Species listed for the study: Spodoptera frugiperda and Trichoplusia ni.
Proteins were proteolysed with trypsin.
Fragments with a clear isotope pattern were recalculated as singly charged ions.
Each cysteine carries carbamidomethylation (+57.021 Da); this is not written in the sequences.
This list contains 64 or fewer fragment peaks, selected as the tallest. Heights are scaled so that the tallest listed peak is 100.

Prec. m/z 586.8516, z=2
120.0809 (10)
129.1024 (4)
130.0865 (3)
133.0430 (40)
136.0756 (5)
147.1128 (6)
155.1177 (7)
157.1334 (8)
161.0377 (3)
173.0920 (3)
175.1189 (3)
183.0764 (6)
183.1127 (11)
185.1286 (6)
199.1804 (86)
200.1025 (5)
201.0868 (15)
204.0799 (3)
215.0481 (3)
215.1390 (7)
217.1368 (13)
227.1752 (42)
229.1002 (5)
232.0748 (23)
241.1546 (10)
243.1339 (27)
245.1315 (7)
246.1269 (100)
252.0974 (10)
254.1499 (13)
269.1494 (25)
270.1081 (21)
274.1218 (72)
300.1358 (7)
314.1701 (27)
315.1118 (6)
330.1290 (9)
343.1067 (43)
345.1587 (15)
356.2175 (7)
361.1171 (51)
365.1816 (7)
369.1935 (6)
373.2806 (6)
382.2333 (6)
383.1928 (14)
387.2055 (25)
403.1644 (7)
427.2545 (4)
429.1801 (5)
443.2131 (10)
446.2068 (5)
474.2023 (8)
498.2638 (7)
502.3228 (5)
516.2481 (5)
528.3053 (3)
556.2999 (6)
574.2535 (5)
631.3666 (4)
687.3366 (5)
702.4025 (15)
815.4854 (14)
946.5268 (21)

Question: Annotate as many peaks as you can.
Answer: 147.1128 is y1 +K; 373.2806 is y3 +LL; 502.3228 is y4 +E; 631.3666 is y5 +E; 702.4025 is y6 +A; 815.4854 is y7 +L; 946.5268 is y8 +M; 227.1752 is b2 +LI; 129.1024 is y1-18; 130.0865 is y1-17; 199.1804 is a2; 314.1701 is int. LAE; 330.1290 is int. AEE; 356.2175 is int. ELL; 443.2131 is int. LAEE

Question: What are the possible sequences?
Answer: LIMLAEELLK
ID confidence: firm

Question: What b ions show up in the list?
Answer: b2.

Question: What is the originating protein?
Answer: Paraplegin (LOC118264159, A0A9R0EGG9, Spodoptera frugiperda), residues 725 to 734 (shared; other genes: 1).

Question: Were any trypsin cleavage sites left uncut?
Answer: No, none.